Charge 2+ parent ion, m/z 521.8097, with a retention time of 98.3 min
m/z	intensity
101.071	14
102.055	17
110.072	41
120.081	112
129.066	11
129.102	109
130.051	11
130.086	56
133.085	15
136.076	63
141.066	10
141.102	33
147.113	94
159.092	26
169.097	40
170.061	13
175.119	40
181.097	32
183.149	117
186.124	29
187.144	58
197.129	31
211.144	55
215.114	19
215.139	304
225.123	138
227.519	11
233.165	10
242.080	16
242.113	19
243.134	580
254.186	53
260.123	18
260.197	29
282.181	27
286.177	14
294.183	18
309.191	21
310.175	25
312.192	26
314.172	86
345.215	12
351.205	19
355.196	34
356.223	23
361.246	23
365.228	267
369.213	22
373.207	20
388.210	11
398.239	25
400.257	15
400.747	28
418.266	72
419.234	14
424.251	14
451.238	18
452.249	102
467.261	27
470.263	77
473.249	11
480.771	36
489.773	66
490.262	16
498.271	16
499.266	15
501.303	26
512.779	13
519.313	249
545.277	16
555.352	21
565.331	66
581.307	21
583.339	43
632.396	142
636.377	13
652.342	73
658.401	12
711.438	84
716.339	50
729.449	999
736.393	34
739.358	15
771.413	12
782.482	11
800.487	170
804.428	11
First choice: (+27.99)-TIAPITGTIK (70%); or T(+27.99)IAPITGTIK (15%); or another sequence or form (15%)
Same sequence; the site is what is uncertain.
Source protein: Cytochrome c oxidase subunit 9, mitochondrial (COX9, P07255); Protein positions: 2-11; Protein's organism: Saccharomyces cerevisiae; Neutral mass: 1041.605 Da
Peak annotations (top candidate): y1 (147.113), y2 (260.197), y3 (361.246), y4 (418.266), y5 (519.313), y6 (632.396), y7 (729.449), y7^2 (365.228), y8 (800.487), y8^2 (400.747), b1 (130.051), b2 (243.134), b3 (314.172), y1-18 (129.102), y1-17 (130.086), y4-18 (400.257), y5-18 (501.303), y7-18 (711.438), y7-18^2 (356.223), y8-18 (782.482), b2-18 (225.123), a1 (102.055), a2 (215.139), a3 (286.177), internal AP-28 (141.102), internal AP (169.097), internal PI-28 (183.149), internal PI (211.144), internal TGT-18 (242.113), internal TGT (260.123), internal IAP (282.181), internal PIT-18 (294.183), internal PIT (312.192), internal PITG (369.213), internal ITGT (373.207), internal PITGT (470.263)

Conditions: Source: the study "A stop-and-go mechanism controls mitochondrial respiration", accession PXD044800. The biological material was derived from Saccharomyces cerevisiae. Protease: trypsin. Analysis was carried out on Orbitrap Exploris 480.